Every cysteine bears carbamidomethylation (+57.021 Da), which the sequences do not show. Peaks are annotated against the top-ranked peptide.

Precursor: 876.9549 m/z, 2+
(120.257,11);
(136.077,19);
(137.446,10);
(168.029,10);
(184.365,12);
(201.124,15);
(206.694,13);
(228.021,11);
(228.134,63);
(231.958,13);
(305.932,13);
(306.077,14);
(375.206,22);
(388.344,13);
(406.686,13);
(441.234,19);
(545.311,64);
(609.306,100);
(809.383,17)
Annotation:
y5	609.306
b2 +IN	228.134
b3 +F	375.206
b5 +IG	545.311
Shortlist: {"INFIGSDNAVIPAM[+15.9949]FK": 0.90}
Mods: oxidation on M14 | Elemental formula: C80H125N19O23S | Theoretical neutral mass: 1751.8916 Da | Backbone bonds with an ion: 4 of 15 | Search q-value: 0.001 | From protein: Phosphatidylinositol 4-phosphate 3-kinase C2 domain-containing subunit alpha isoform X1 (LOC113507614, A0A7E5X1F8) | Residues: 1236-1251 | Protein's organism: Trichoplusia ni | Neutral mass: 1751.895 Da

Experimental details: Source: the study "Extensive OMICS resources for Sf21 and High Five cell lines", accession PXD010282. The study's record names Spodoptera frugiperda and Trichoplusia ni. Sample details: strain: High Five; material: cells; extract: tryptic peptides, high pH reversed-phase prefractionated; method: MaxQuant Andromeda peak list, HCD FTMS. For digestion, trypsin was used. Processing: isotope clusters collapsed and converted to charge 1; other peaks left as measured.